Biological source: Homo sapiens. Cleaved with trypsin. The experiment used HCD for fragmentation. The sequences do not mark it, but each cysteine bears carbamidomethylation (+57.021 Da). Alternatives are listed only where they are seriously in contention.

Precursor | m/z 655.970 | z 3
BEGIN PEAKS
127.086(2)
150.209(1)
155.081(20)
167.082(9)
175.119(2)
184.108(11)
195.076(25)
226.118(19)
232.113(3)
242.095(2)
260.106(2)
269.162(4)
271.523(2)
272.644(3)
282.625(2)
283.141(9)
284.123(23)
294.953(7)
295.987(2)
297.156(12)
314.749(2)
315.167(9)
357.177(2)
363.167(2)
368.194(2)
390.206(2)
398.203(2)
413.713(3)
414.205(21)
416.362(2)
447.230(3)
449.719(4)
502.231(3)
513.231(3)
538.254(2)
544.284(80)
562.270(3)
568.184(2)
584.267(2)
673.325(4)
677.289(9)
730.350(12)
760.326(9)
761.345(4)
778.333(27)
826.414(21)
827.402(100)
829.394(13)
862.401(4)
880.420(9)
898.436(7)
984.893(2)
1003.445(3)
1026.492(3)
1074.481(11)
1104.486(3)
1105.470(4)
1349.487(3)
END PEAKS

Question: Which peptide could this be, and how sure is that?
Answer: QMPAAQDTPGAAPGQ(+0.98)PGAGSR (0.90)

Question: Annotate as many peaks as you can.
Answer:
* 127.086 = internal PG-CO
* 155.081 = internal PG
* 175.119 = y(1)+
* 226.118 = internal PGA
* 232.113 = a(2)+
* 242.095 = b(2)-H2O+
* 260.106 = b(2)+
* 272.644 = y(6)++
* 283.141 = internal PGAG
* 284.123 = internal PGQ(+0.98)
* 297.156 = internal PGAA
* 368.194 = internal PAAQ
* 390.206 = y(4)+
* 414.205 = y(9)++
* 447.230 = y(5)+
* 449.719 = y(10)++
* 544.284 = y(6)+
* 562.270 = y(13)++
* 584.267 = internal PAAQDT
* 673.325 = y(7)+
* 730.350 = y(8)+
* 761.345 = y(17)-NH3++
* 827.402 = y(9)+
* 880.420 = y(10)-H2O+
* 898.436 = y(10)+
* 1026.492 = y(12)+

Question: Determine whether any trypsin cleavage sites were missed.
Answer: Missed sites: 0.

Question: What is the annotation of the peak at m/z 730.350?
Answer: m/z 730.350 is assigned as y(8)+, that is, the last 8 residues (GQPGAGSR), charge 1+.